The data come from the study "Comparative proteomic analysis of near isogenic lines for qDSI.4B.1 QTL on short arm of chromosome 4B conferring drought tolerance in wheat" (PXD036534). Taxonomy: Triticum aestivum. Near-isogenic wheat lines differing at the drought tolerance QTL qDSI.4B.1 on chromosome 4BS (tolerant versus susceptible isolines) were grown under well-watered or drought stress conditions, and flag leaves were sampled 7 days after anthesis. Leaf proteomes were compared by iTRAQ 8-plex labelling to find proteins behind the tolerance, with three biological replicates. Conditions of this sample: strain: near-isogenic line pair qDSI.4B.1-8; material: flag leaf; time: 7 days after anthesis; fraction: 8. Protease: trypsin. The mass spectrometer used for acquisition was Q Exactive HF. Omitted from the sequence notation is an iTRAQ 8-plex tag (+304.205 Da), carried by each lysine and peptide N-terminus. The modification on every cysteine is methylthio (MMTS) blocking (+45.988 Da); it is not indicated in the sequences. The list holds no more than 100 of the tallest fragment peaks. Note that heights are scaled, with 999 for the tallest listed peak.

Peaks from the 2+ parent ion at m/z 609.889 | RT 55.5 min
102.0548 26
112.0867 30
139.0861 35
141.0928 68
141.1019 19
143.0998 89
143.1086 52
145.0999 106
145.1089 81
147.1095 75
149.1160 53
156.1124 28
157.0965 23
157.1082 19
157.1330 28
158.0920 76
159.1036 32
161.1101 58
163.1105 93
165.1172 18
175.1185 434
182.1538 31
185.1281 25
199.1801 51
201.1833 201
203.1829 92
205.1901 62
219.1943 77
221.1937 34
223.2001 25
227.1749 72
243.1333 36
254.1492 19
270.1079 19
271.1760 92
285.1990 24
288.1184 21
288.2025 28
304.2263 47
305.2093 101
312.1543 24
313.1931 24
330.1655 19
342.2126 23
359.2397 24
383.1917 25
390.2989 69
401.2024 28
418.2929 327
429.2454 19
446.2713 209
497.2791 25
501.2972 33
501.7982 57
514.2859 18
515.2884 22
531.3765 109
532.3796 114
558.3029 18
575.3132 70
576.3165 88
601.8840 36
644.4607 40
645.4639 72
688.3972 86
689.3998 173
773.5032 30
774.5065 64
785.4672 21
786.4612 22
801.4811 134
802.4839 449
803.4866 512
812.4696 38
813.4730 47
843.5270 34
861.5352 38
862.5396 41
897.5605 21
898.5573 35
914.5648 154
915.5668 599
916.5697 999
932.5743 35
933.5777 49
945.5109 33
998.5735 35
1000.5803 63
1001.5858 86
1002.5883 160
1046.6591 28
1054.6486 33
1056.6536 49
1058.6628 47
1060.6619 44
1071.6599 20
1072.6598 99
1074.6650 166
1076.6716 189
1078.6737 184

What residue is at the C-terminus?
Arginine, symbol R.

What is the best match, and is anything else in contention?
ILLESAIR
ID confidence: 99%

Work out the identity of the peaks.
102.0548	immonium E
112.0867	immonium R-NH3
157.1082	y1-H2O
158.0920	y1-NH3
175.1185	y1
270.1079	int ESA-H2O
271.1760	y2-NH3
288.1184	int ESA
288.2025	y2
305.2093	cleaved tag
312.1543	int LES-H2O
330.1655	int LES
342.2126	y3-NH3
359.2397	y3
390.2989	a1
401.2024	int LESA
418.2929	b1
429.2454	y4-NH3
446.2713	y4
531.3765	b2
575.3132	y5
644.4607	b3
688.3972	y6
773.5032	b4
801.4811	y7

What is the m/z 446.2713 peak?
You are looking at y4 at m/z 446.2713, which corresponds to the last 4 residues (SAIR), charge 1+.

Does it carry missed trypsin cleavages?
None were missed.

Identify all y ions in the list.
y1, y2, y3, y4, y5, y6 and y7.

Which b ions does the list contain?
b1, b2, b3 and b4.